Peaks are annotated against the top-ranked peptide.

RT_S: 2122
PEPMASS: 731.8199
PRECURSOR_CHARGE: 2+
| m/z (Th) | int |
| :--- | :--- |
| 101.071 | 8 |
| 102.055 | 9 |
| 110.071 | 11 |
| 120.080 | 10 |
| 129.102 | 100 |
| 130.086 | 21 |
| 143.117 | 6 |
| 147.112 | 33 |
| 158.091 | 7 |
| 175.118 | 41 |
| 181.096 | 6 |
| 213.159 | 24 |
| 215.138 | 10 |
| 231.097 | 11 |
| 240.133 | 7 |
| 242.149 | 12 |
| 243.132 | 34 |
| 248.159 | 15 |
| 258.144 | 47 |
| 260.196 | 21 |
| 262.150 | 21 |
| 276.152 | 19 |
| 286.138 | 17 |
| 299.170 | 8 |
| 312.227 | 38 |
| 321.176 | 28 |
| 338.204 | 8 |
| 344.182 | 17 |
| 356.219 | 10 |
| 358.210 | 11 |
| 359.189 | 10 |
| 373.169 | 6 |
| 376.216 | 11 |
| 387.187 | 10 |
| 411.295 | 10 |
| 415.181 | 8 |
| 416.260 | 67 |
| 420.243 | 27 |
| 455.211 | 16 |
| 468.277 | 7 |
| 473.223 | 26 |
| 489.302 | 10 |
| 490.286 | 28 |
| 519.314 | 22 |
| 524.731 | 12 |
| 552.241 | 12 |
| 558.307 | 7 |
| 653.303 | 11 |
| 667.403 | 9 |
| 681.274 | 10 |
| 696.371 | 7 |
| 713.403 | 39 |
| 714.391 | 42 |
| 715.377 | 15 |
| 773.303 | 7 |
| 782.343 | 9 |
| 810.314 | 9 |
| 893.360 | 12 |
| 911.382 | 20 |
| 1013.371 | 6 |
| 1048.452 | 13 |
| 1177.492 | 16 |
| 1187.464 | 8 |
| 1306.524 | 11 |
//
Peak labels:
102.055 → imm(E)
110.071 → imm(H)
120.080 → imm(F)
129.102 → a1
130.086 → y1-NH3
147.112 → y1
258.144 → a2
276.152 → y2
286.138 → b2
387.187 → a3
415.181 → b3
524.731 → y8++
552.241 → b4
653.303 → y5
681.274 → b5
782.343 → y6
810.314 → b6
893.360 → b7-H2O
911.382 → b7
1048.452 → y8
1177.492 → y9
1187.464 → b9
1306.524 → y10
Suggested sequence: [Carbamidomethyl]-VEEHEETFEEK, 85%
PTMs: carbamidomethylation on the N-terminus | Theoretical neutral mass: 1461.6260 Da | Bonds covered: 9 of 10 | Taxon: Mus musculus | Observed mass: 1461.625 Da | Order taken from the database: F8-E9

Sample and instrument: Sample source (organism): Mus musculus. Conditions of this sample: genotype: wild type. Proteolysis: trypsin. Fragmentation by HCD; spectra measured on Q Exactive Plus.